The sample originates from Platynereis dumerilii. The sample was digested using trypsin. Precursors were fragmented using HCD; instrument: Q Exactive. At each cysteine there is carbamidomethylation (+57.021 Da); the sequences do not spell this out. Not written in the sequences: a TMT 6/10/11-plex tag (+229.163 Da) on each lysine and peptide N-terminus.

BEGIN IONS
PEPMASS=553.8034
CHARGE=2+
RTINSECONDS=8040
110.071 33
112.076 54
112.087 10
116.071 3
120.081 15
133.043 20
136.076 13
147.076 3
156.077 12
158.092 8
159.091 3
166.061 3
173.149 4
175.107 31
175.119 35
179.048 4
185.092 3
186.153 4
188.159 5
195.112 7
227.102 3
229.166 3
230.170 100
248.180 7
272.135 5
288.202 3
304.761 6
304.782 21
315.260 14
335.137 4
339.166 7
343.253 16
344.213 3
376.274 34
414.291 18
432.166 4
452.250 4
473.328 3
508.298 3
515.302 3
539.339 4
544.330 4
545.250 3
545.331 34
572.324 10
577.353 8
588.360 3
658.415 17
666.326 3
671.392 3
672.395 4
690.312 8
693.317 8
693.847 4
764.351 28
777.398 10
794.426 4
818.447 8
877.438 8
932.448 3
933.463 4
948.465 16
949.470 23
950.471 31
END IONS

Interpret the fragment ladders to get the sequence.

Precursor m/z 553.8034 at 2+ works out to 1105.592 Da neutral mass.

Take water plus a proton (19.018) as the start and read the y series from the C-terminus:
y1 175.119: +156.101 = R
y 693.317: +518.198 = a gap of unknown composition
y 764.351: +71.034 = A
From the final y ion to the full peptide (MH+): 342.25 = L/I with the terminal +229.16

b ladder from the N-terminus, baseline proton = 1.007:
b1 343.253: +342.246 = L/I with the terminal +229.16
b2 414.291: +71.038 = A
b3 545.331: +131.040 = M
b4 658.415: +113.084 = L/I
b5 818.447: +160.032 = C(+57.02)
Spacing between the final b ion and MH+ minus water: 270.14 = possibly N + R (order not shown)

Between the cleavages of b 818.447 and y 175.119, by the precursor mass: 114.04 = N

The peptide matched here is IAMLCNR; its mass is calculated as 1105.594 Da. These steps cannot tell L from I.

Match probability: 0.99
Identified fragments:
y1	175.12
y5	693.32
y6	764.35
b1	343.25
b2	414.29
b3	545.33
b4	658.42
b5	818.45
y1-NH3	158.09
y2-NH3	272.14
y3-NH3	432.17
y4-NH3	545.25
a1	315.26
R-NH3 immonium	112.09
C(cam) immonium	133.04
intact tag	230.17